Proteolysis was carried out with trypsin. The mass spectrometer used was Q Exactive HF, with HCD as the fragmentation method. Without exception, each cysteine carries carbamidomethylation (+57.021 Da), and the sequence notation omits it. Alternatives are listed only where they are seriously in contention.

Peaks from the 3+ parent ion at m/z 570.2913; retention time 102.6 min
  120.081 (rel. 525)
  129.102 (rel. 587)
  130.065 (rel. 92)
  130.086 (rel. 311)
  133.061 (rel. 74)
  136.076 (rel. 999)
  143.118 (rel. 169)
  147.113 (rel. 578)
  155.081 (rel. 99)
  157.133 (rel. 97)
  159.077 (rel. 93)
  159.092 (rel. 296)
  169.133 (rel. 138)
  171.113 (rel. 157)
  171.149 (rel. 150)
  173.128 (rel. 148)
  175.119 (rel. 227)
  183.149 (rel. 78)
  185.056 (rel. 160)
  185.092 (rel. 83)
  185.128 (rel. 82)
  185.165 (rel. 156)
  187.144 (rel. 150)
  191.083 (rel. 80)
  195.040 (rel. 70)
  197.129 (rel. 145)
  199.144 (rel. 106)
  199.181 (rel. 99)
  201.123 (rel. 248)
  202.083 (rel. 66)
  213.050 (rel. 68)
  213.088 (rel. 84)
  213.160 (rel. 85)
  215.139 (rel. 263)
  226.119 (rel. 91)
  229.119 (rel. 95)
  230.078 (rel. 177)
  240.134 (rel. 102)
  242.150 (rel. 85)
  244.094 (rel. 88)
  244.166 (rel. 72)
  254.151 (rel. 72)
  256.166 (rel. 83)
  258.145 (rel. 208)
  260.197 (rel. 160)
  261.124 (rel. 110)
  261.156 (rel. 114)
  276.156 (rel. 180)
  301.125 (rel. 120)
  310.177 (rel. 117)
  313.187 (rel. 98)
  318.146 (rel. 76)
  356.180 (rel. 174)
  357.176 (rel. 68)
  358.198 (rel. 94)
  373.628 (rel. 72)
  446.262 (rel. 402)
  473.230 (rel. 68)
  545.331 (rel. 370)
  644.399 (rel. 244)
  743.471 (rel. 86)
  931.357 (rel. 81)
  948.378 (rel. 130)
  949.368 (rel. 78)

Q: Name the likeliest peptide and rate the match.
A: DNAYHTYTVVVGLEK
How sure: near certain
Runners-up: none

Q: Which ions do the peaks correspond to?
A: 136.076 [imm Y], 129.102 [y1-18], 147.113 [y1], 446.262 [y4], 545.331 [y5], 130.086 [y1-17], 644.399 [y6], 258.145 [y2-18], 276.156 [y2], 230.078 [b2], 948.378 [b8-18], 301.125 [b5(2+)], 743.471 [y7], 256.166 [int(VVG)], 949.368 [b8-17], 213.050 [b2-17], 202.083 [a2]

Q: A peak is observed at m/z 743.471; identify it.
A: You are looking at y7 at m/z 743.471, which corresponds to the last 7 residues (VVVGLEK), charge 1+.

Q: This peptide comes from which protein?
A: EGF-like domain-containing protein (kola-5, Q9XUF9, Caenorhabditis elegans), residues 1120 to 1134.

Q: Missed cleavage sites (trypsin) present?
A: The peptide contains none.